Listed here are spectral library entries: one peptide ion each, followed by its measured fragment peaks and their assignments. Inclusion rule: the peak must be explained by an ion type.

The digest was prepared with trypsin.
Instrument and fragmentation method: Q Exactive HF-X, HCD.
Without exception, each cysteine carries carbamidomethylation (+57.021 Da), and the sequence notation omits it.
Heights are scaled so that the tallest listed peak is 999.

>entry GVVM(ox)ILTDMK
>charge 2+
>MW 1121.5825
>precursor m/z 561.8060
mz, I(rel), Ion
104.055, 92, Imm-M
129.104, 999, a2
130.088, 103, y1-NH3
147.115, 302, y1
157.099, 372, b2
187.146, 74, internal LT-CO
197.131, 47, internal LT-H2O
199.183, 70, internal IL-CO
215.142, 63, internal LT
227.179, 43, internal IL
247.114, 386, internal VM(ox)
256.169, 278, b3
260.146, 45, y2-H2O
261.129, 80, y2-NH3
278.157, 656, y2
330.171, 60, internal LTD
360.199, 137, internal VM(ox)I
374.217, 52, internal M(ox)IL
393.186, 143, y3
402.225, 75, y7-CH4SO^2
403.207, 152, b4
434.224, 77, y7^2
451.761, 142, y8-CH4SO^2
483.761, 183, y8^2
488.297, 57, a5
494.233, 342, y4
516.294, 64, b5
590.293, 65, y5-NH3
607.320, 419, y5
720.405, 680, y6
781.453, 49, b8-CH4SO
803.443, 266, y7-CH4SO
867.442, 436, y7
902.513, 194, y8-CH4SO
966.511, 197, y8
Conf.: almost certain